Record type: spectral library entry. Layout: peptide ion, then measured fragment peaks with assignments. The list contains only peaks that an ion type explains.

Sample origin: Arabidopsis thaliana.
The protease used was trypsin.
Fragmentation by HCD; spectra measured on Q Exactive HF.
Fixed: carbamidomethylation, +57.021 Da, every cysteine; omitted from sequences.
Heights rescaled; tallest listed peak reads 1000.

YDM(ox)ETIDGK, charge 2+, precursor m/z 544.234
[102.056] 35 <imm E> / [129.102] 89 <y1-H2O> / [130.087] 27 <y1-NH3> / [136.076] 1000 <imm Y> / [147.112] 38 <y1> / [187.107] 21 <y2-NH3> / [204.134] 281 <y2> / [251.103] 128 <a2> /
[263.069] 27 <internal DM(ox)> / [277.085] 19 <internal M(ox)E> / [279.098] 96 <b2> / [319.161] 143 <y3> / [426.131] 32 <b3> / [432.246] 80 <y4> / [512.236] 39 <precursor-CH4SO(2+)> / [533.296] 122 <y5> /
[662.339] 127 <y6> / [745.370] 94 <y7-CH4SO> / [809.367] 132 <y7> / [860.399] 39 <y8-CH4SO> / [924.400] 182 <y8>
Posterior probability: 0.99

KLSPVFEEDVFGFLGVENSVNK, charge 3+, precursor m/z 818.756
[120.081] 1000 <imm F> / [129.103] 171 <y1-H2O> / [147.113] 77 <y1> / [242.186] 47 <b2> / [261.157] 191 <y2> / [277.117] 73 <internal FE> / [447.256] 64 <y4> / [561.295] 186 <y5> /
[690.337] 338 <y6> / [789.411] 70 <y7> / [846.432] 952 <y8> / [959.521] 196 <y9> / [1045.527] 165 <b9> / [1144.589] 227 <b10> / [1163.599] 169 <y11> / [1291.679] 56 <b11> /
[1310.669] 75 <y12> / [1348.667] 222 <b12> / [1495.776] 84 <b13>
Posterior probability: 0.99

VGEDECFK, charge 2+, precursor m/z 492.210
[102.055] 153 <imm E> / [120.081] 43 <imm F> / [129.102] 220 <a2> / [147.113] 84 <y1> / [157.097] 267 <b2> / [187.071] 60 <internal GE> / [294.181] 76 <y2> / [431.142] 44 <internal GEDE> /
[454.212] 91 <y3> / [583.255] 90 <y4> / [698.279] 207 <y5> / [827.327] 103 <y6> / [884.344] 1000 <y7>
Posterior probability: 0.99